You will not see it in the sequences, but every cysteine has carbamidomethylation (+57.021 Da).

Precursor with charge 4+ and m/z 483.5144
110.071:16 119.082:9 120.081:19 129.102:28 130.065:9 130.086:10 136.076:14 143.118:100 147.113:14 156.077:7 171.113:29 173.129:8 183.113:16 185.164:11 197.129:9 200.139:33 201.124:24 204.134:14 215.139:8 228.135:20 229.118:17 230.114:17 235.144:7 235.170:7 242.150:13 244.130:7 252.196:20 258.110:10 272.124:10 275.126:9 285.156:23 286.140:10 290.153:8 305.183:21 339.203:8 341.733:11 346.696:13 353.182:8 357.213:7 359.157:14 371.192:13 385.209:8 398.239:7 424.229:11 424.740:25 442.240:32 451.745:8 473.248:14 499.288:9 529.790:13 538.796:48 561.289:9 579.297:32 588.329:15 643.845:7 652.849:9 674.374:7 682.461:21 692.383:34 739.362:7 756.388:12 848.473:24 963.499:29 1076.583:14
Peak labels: y1 +K = 147.11, y2 +G = 204.13, y3 +T = 305.18, y4 +H = 442.24, y5 +H = 579.30, y5++ = 290.15, y6 +L = 692.38, y6++ = 346.70, y8 +GV = 848.47, y8++ = 424.74, y9 +D = 963.50, y10 +L = 1076.58, y10++ = 538.80, y11++ +V = 588.33, y12++ +E = 652.85, b2 +GL = 171.11, b3 +N = 285.16, b4 +L = 398.24, b5 +T = 499.29, b7 +QE = 756.39, y1-H2O = 129.10, y1-NH3 = 130.09, y4-H2O = 424.23, y5-H2O = 561.29, y6-H2O = 674.37, y9-H2O++ = 473.25, y10-H2O++ = 529.79, y12-H2O++ = 643.85, b7-NH3 = 739.36, a2 = 143.12, internal LT-H2O = 197.13, internal LN-CO = 200.14, internal EV-CO = 201.12, internal LT = 215.14, internal LN = 228.14, internal EV = 229.12, internal TQ = 230.11, internal QE = 258.11, internal DGV = 272.12, internal HH = 275.13, internal LDG = 286.14, internal TQE = 359.16, internal VLDG = 385.21, imm H = 110.07
Candidates, best first: {"GLNLTQEVLDGVLHHTGK": 0.99}
Modified residues: none; Elemental formula: C84H139N25O27; Precursor error: +0.7 ppm; Intensity explained: 79%; Bond coverage: 15 of 17; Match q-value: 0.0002; Neutral mass: 1930.028 Da; Residues the ladder does not order: G1-L2, G11-V12

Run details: Peptides were produced with trypsin as the protease. The instrument was Orbitrap Exploris 480, and the fragmentation method was HCD.